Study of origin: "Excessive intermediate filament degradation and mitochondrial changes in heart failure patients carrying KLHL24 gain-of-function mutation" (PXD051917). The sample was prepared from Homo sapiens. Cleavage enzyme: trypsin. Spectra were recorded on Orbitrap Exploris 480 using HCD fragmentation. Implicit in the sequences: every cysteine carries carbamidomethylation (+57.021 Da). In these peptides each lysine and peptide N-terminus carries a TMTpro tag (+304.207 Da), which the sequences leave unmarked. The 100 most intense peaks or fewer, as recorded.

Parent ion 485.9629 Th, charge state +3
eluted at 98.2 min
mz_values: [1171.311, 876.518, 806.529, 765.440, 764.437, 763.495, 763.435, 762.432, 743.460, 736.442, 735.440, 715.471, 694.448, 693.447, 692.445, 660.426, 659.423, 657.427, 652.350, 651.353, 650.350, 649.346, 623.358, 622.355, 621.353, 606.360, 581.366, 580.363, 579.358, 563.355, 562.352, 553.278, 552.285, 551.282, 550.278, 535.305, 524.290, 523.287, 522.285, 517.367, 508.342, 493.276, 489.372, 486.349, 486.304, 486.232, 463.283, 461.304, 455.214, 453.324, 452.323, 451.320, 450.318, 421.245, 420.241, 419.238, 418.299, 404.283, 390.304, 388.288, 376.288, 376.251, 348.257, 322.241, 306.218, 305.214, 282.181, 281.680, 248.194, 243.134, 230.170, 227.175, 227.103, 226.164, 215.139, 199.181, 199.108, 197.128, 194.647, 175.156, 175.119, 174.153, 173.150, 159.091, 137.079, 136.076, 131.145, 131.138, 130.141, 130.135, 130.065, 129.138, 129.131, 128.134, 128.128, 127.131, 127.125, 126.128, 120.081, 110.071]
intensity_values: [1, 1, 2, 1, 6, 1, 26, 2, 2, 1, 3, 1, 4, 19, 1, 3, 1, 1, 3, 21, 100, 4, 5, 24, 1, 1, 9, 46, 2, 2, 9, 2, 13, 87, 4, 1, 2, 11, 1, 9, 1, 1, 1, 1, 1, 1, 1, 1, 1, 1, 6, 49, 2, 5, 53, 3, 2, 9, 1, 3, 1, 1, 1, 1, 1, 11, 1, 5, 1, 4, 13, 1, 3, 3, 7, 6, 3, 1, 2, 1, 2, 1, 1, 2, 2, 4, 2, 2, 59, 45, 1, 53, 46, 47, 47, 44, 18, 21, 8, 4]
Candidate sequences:
  DMVILEK: 0.50
  DMVLLEK: 0.50
Leucine and isoleucine cannot be told apart here.
Measured neutral mass: 1454.867 Da
What each peak is, assuming the first:
451.320 → y1+ +K
226.164 → y1++
580.363 → y2+ +E
693.447 → y3+ +L
806.529 → y4+ +I
420.241 → b1+ +D
551.282 → b2+ +M
650.350 → b3+ +V
763.435 → b4+ +I
876.518 → b5+ +L
562.352 → y2-H2O+
281.680 → y2-H2O++
523.287 → a2+
622.355 → a3+
735.440 → a4+
199.181 → IL-CO internal
215.139 → LE-CO internal
227.175 → IL internal
243.134 → LE internal
305.214 → whole tag
126.128 → reporter ion
127.125 → reporter ion
127.131 → reporter ion
128.128 → reporter ion
128.134 → reporter ion
129.131 → reporter ion
129.138 → reporter ion
130.135 → reporter ion
130.141 → reporter ion
131.138 → reporter ion
131.145 → reporter ion
282.181 → y2-H2O++ 13C
306.218 → whole tag 13C
421.245 → b1+ 13C
452.323 → y1+ 13C
453.324 → y1+ 13C2
524.290 → a2+ 13C
552.285 → b2+ 13C
563.355 → y2-H2O+ 13C
581.366 → y2+ 13C
623.358 → a3+ 13C
651.353 → b3+ 13C
694.448 → y3+ 13C
736.442 → a4+ 13C
764.437 → b4+ 13C
765.440 → b4+ 13C2